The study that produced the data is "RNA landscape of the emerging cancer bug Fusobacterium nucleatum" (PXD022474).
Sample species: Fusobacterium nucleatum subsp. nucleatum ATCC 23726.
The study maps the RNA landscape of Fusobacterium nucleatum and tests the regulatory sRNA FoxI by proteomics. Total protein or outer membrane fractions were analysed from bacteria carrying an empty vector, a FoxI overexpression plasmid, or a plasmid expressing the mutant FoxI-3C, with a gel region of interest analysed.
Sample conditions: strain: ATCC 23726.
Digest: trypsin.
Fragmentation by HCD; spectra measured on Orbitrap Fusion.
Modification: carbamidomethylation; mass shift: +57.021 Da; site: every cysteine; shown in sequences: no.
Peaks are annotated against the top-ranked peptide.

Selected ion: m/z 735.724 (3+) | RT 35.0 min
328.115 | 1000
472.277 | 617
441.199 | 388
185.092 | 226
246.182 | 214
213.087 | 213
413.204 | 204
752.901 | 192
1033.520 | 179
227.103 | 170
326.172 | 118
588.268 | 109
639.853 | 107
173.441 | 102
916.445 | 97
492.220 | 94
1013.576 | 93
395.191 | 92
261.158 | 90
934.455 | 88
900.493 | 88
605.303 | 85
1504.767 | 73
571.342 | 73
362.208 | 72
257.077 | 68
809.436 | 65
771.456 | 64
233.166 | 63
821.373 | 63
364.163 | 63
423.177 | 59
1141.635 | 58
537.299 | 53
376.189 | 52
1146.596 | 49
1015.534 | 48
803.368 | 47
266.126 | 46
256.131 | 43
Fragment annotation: 246.18: y2, 472.28: y4, 571.34: y5, 771.46: y7, 900.49: y8, 1013.58: y9, 1141.64: y10, 639.85: y11 2+, 752.90: y13 2+, 809.44: y14 2+, 213.09: b2, 328.12: b3, 441.20: b4, 588.27: b5, 185.09: a2, 413.20: a4, 227.10: int. PE, 233.17: int. LF-CO, 261.16: int. LF, 326.17: int. VPE, 364.16: int. PEH, 492.22: int. PEHQ, 605.30: int. PEHQL
First choice: [Delta:H(2)C(2)]-ADDLFIPEHQLESIVPEVK, 0.45 or [Delta:H(2)C(2)]-ADDLFLPEHQLESIVPEVK, 0.45
Leucine and isoleucine cannot be told apart here.
Neutral mass: 2204.150 Da